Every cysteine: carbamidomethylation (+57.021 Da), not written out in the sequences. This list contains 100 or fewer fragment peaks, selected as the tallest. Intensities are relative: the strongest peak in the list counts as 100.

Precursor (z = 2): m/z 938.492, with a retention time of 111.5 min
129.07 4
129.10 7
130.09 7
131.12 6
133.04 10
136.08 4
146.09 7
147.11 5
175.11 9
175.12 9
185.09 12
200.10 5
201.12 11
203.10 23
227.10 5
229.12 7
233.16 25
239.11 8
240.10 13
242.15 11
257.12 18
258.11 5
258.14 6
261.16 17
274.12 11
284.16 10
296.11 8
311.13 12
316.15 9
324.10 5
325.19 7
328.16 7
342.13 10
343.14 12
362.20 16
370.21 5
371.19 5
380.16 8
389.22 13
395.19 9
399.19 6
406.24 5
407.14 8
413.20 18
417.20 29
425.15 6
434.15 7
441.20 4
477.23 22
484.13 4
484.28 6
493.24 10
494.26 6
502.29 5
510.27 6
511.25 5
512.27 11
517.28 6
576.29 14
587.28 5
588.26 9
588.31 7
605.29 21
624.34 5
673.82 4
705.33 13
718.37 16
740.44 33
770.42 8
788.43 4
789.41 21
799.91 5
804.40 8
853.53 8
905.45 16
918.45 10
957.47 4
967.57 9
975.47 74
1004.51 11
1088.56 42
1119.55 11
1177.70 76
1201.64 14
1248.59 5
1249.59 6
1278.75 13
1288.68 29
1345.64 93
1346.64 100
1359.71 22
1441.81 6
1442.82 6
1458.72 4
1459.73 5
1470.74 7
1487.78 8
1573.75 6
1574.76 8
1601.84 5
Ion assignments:
y9: 975.47
y10: 1088.56
y12: 1288.68
a2: 233.16
y4: 477.23
y13: 1359.71
y7: 789.41
y5: 605.29
b2: 261.16
y6: 718.37
y3: 362.20
y11: 1201.64
internal GEA-18: 240.10
b3: 389.22
y8: 918.45
y5-17: 588.26
y14: 1487.78
b7-18: 770.42
internal QQA: 328.16
b5: 588.31
y1-17: 130.09
y14-17: 1470.74
y1-18: 129.10
b4: 517.28
y2-17: 258.14
y1: 147.11
y5-18: 587.28
internal LQQ: 370.21
internal GEA: 258.11
internal LGEA: 371.19
b7: 788.43
y9-18: 957.47
Proposed sequence: FLQQASLLGEAIQDSQK
Confidence in the match: secure, 99%
Source protein: Thioredoxin reductase 1, cytoplasmic (LOC127358961, A0A8P4K6V0)
Position in protein: 78-94
Precursor neutral mass: 1874.969 Da
Order taken from the database: F1-L2, S15-Q16

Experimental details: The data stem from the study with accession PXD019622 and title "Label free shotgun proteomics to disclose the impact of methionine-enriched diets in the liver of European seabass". The sample comes from Dicentrarchus labrax. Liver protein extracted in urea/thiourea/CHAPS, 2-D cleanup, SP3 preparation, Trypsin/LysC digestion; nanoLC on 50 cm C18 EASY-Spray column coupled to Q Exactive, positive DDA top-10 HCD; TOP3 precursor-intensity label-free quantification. Sample conditions: material: liver; time: 85 days of feeding. Proteins were subjected to digestion with trypsin. Spectra from Q Exactive.